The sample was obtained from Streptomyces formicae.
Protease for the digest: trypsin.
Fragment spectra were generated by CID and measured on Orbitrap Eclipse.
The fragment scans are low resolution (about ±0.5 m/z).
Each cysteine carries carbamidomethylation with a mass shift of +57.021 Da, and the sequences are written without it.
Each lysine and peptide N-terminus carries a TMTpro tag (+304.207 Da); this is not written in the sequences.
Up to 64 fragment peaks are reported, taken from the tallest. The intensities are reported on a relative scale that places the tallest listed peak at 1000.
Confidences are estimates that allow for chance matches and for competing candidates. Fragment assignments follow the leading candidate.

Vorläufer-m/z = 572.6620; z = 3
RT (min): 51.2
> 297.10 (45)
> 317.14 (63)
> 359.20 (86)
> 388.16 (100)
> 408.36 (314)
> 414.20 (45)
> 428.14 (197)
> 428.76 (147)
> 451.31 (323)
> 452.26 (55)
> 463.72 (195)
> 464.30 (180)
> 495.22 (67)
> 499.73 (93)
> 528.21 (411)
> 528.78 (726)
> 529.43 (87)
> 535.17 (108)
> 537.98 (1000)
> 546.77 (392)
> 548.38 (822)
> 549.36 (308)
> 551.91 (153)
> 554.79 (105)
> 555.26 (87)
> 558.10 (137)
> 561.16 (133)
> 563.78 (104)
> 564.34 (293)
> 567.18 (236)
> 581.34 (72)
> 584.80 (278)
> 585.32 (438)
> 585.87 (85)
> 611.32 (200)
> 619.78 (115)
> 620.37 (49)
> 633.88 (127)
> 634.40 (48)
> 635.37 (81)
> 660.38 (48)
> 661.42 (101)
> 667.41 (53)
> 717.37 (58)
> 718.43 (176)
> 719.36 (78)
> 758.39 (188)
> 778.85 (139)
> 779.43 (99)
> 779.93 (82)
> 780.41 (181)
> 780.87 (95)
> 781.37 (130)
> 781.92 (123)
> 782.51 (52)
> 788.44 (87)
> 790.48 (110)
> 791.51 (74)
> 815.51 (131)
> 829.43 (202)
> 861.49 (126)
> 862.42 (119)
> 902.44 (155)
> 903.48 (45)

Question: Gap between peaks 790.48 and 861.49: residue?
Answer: Delta = 71.01; match: alanine (A) (residue mass 71.04).

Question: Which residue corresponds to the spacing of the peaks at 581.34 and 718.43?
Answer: The gap comes to 137.09. The residue that fits is histidine (H), residue mass 137.06.

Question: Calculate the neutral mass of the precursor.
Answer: 1714.964 Da, the result of (m/z minus 1.00728) times 3.

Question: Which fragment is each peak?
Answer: 548.38 is y2, 528.21 is b6++, 451.31 is y1, 549.36 is y2 iso1, 584.80 is b7++, 428.14 is b4++, 463.72 is b5++, 718.43 is b3, 861.49 is y5, 790.48 is y4, 661.42 is y3, 499.73 is y6++, 719.36 is b3 iso1, 581.34 is b2

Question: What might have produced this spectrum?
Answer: FEHHAELPK (high, 99%)

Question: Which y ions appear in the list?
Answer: y1, y2, y3, y4, y5 and y6.

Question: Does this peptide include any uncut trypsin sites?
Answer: None.